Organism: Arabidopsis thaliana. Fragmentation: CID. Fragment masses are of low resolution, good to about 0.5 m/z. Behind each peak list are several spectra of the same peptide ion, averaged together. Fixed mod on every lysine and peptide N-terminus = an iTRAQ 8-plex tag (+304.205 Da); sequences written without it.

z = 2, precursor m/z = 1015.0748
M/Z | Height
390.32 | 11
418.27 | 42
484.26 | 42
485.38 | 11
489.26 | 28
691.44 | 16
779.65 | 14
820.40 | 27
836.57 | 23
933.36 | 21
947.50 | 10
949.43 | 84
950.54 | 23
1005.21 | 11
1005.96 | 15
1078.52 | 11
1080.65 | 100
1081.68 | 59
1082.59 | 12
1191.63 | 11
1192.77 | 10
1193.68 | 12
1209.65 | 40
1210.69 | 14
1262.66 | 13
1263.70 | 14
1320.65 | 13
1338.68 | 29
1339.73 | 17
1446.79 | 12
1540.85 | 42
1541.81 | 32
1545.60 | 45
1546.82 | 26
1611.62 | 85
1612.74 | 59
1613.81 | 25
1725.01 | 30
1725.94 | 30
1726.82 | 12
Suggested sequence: IAW[Oxidation]EEPFGPVVPVLR, 0.99
PTMs: oxidation on W3
Chemical formula: C90[13C]7H149N22[15N]O24
Bonds covered: 9 of 14
Source protein: NADP-dependent glyceraldehyde-3-phosphate dehydrogenase (ALDH11A3, Q1WIQ6)
Location: 387-401
Taxon: Arabidopsis thaliana
Order taken from the database: P6-F7, P9-V10, P12-R15
Ions assigned: a1 or y7²⁺ = 390.32; b1 = 418.27; y4 = 484.26; y4 iso1 = 485.38; b2 = 489.26; b3 = 691.44; y7 = 779.65; b4 = 820.40; y8 = 836.57; b5 = 949.43; b5 iso1 = 950.54; precursor-H2O²⁺ = 1005.96; y10 = 1080.65; y10 iso1 = 1081.68; y11-H2O = 1191.63; b7 = 1193.68; y11 = 1209.65; y11 iso1 = 1210.69; y12-H2O = 1320.65; y12 = 1338.68; y12 iso1 = 1339.73; b10 = 1446.79; y13 = 1540.85; y13 iso1 = 1541.81; y14 = 1611.62; y14 iso1 = 1612.74